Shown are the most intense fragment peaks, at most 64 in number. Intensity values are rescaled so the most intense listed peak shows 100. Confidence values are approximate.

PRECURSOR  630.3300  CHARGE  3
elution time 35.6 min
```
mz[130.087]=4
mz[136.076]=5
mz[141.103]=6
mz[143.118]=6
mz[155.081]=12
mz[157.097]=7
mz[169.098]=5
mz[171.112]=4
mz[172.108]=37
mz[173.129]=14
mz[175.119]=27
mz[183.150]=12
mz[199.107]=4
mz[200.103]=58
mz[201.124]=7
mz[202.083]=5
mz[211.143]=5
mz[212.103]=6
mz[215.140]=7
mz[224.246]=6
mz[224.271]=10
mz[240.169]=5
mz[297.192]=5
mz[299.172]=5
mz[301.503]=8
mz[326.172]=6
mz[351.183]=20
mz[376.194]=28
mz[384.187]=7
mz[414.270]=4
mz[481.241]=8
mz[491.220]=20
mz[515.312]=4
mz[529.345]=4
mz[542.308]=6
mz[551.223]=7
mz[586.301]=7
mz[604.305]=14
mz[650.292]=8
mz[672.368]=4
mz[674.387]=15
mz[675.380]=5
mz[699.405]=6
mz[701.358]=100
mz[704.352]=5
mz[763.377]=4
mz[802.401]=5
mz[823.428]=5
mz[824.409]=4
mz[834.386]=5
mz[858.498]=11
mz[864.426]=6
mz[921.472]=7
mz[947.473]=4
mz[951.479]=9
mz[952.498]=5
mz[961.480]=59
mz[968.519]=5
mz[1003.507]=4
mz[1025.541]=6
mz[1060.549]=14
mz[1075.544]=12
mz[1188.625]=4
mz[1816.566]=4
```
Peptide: KATLTTTM[Oxidation]GPGIPLDSNR (good, 90%)
Mods: oxidation on M8 | Chemical formula: C79H137N23O28S | Calculated mass: 1887.9724 Da | Mass error: -2.2 ppm | Bond coverage: 9 of 17 | Protein match: Large ribosomal subunit protein uL1 (rplA, A0ABY6I9X2) | Protein positions: 212-229 | Species: Streptomyces peucetius | Observed mass: 1887.968 Da
Annotation: 175.119 y1; 212.103 internal GPG; 326.172 internal PLD; 351.183 y6^2+; 376.194 y3; 414.270 b4; 491.220 y4; 586.301 y5-H2O; 604.305 y5; 699.405 b7-H2O; 701.358 y6; 921.472 b9; 968.519 y9; 1025.541 y10; 1075.544 b11; 1188.625 b12

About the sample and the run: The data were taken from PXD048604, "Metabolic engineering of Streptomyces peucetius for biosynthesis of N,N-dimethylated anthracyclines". Taxonomy: Streptomyces peucetius subsp. caesius. Protein digestion was performed with trypsin. The measurements used Q Exactive HF as the mass spectrometer and HCD for fragmentation.